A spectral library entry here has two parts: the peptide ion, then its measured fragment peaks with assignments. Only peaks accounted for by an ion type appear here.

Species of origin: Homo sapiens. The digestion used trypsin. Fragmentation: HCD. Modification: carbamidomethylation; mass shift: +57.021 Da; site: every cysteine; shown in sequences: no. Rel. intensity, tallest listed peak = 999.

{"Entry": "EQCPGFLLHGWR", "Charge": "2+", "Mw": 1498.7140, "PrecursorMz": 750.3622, "mz_array": [1082.588,741.358,133.043,621.812,555.280,541.799,258.108,1242.619,240.097,418.216,781.448,668.362,400.129,418.138,120.081,985.525,175.119,110.071,613.303,241.081,701.263,261.159,233.165], "intensity_array": [999,444,364,331,321,283,275,259,221,220,180,174,165,145,123,119,60,47,45,42,35,32,31], "ann": ["y9","precursor-H2O++","imm C(cam)","y10++","y4","y9++","b2","y10","b2-H2O","y3","y6","y5","b3-H2O","b3","imm F","y8","y1","imm H","y10-NH3++","b2-NH3","b6-H2O","int. FL","int. FL-CO"]}
Estimated confidence: high, 99%